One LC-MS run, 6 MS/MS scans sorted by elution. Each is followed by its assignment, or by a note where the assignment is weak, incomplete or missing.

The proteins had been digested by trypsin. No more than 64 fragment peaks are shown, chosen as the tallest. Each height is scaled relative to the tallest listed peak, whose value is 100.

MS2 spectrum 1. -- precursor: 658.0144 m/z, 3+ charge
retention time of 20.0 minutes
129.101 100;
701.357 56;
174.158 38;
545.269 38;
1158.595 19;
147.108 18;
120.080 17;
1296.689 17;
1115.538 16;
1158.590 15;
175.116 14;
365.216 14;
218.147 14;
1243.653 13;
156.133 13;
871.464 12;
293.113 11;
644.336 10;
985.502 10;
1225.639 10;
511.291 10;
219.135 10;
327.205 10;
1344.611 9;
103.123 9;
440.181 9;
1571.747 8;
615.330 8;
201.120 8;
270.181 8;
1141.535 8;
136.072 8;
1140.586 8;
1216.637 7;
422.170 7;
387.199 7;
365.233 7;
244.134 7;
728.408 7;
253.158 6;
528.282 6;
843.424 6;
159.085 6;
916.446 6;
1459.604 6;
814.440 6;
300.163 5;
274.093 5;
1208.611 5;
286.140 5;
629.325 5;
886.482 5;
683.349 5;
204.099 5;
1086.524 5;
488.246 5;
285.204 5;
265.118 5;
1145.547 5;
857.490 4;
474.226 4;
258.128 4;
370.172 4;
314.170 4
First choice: IRPTM(+15.99)IGTTNGLGVGTPDR, probability 80%; IRP(+15.99)TMIGTTNGLGVGTPDR, probability 20%
Measured neutral mass: 1971.021 Da
Peak identities under the best match:
y1 175.12
internal LGV 270.18
internal GLGV 327.21
y3-NH3 370.17
y3 387.20
y4 488.25
y5 545.27
b5 615.33
y6 644.34
y7-H2O 683.35
y7 701.36
b6 728.41
y8 814.44
y9 871.46
b8 886.48
y10 985.50
b11-H2O 1140.59
b11 1158.60

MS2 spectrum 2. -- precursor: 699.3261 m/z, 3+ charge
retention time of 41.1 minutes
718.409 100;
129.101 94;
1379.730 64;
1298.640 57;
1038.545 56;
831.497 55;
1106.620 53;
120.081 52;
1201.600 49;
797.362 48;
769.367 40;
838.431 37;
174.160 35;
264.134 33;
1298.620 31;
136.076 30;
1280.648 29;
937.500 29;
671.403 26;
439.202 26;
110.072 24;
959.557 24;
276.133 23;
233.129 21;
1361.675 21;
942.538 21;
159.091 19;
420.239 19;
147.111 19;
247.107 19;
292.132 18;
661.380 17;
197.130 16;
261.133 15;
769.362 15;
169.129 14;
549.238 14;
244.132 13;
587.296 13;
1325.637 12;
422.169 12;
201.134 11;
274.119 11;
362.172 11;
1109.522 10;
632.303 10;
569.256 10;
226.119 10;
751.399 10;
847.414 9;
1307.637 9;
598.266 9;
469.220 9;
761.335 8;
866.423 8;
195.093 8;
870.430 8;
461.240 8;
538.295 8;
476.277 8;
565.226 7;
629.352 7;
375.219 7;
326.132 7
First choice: HGMKDEVPGWQEYYDKL selected as M+1, probability 55%; none of these, probability 45%
Measured neutral mass: 2094.956 Da (M+1 peak)
Peak identities:
immonium H 110.07
immonium Y 136.08
immonium W 159.09
b2 195.09
y4-NH3++ 261.13
b3 326.13
b8-NH3++ 439.20
y4 538.30
b5 569.26
b7 797.36
y10 1298.62

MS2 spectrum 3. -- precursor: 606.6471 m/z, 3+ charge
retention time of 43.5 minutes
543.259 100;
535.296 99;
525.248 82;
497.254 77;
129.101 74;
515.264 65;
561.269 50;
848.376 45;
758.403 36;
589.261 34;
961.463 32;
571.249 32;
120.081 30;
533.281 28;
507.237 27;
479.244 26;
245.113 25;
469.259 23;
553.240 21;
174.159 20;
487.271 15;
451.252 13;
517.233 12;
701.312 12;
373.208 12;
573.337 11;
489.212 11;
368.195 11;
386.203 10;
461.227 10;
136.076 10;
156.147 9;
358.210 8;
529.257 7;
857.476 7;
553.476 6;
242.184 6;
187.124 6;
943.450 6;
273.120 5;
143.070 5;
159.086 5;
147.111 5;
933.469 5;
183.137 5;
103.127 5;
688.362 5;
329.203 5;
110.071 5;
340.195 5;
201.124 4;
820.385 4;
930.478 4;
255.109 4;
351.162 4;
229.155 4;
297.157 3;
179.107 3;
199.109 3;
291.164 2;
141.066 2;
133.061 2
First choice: DKADVDGFLVGGASLKPE, probability 90%
Modified residues: none; Molecular formula: C80H128N20O28; Intensity explained: 21%; Backbone bonds with an ion: 7 of 17; Measured neutral mass: 1816.919 Da; Specificity: one end was not made by the enzyme
Peak identities:
immonium F 120.08
y2 245.11
internal GGAS 273.12
b3-H2O 297.16
b7++ 351.16
y3 373.21
y4-NH3 469.26
b5 529.26
b7 701.31
y8 758.40
a8 820.39
b8 848.38
y9 857.48
a9 933.47
b9-H2O 943.45
b9 961.46

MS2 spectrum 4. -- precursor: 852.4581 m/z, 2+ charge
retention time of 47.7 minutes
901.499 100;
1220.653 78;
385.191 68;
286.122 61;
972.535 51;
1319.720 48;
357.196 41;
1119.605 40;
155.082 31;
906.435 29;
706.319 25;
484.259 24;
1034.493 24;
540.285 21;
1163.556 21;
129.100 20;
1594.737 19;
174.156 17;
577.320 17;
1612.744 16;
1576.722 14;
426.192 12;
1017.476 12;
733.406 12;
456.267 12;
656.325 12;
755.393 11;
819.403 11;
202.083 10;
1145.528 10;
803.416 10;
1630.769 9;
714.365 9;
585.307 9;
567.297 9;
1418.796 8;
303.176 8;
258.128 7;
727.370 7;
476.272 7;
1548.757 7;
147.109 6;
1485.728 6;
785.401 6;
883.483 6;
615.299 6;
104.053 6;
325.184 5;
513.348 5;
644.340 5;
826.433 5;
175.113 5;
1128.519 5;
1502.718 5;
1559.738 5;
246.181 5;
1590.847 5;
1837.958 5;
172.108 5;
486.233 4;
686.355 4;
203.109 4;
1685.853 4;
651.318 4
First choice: unknown
Measured neutral mass: 1702.902 Da

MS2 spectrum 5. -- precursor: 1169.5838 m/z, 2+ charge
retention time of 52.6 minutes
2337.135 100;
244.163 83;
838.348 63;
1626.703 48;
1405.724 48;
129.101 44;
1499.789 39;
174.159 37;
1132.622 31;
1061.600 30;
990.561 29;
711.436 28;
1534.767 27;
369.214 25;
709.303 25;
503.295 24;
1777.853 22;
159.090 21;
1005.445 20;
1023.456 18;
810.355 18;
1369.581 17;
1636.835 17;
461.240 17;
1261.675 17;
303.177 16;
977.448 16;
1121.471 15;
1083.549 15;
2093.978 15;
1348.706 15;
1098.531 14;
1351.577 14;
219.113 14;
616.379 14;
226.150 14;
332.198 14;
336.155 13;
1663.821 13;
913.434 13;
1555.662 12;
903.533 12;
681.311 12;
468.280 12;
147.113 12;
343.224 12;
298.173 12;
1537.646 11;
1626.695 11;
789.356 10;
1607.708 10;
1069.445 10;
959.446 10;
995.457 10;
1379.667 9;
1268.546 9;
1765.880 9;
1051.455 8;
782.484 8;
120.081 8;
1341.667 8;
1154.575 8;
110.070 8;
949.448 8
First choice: GWGEAAHEPADFTWAPSLAVPK selected as M+1, probability 90%
Modified residues: none; Molecular formula: C109H153N27O31; Intensity explained: 48%; Backbone bonds with an ion: 10 of 21; Measured neutral mass: 2337.153 Da (M+1 peak)
Peak identities:
immonium H 110.07
immonium F 120.08
y1-H2O 129.10
y1 147.11
immonium W 159.09
y2 244.16
internal APSL 369.21
internal PSLAV 468.28
a7 681.31
b7 709.30
y7 711.44
y8 782.48
a8 810.36
b8 838.35
b11 1121.47
b12 1268.55
b13-H2O 1351.58
b13 1369.58
y14 1499.79
b14-H2O 1537.65
b14 1555.66
b15 1626.70
y16 1765.88
b20 2093.98
precursor 2337.14

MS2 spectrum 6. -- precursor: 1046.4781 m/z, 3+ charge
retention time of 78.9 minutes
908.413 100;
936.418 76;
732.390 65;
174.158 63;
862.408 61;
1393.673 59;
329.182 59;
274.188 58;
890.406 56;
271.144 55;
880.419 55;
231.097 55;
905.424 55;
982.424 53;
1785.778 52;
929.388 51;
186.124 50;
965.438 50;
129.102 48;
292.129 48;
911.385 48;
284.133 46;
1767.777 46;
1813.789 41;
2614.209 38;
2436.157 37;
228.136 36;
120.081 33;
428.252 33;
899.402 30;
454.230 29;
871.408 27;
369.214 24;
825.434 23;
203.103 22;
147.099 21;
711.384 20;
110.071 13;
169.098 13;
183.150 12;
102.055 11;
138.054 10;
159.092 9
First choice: TEYQLLDIDDGFLSLM(+15.99)NMDGDTKDDVR selected as M+2, probability 35%; TEYQLLDIDDGFLSLMNM(+15.99)DGDTKDDVR selected as M+2, probability 25%; none of these, probability 40%
Measured neutral mass: 3136.412 Da (M+2 peak)
Peak identities under the best match:
immonium E 102.06
immonium F 120.08
a2 203.10
b2 231.10
y2 274.19
y8 905.42
y17++ 965.44
y23 2614.21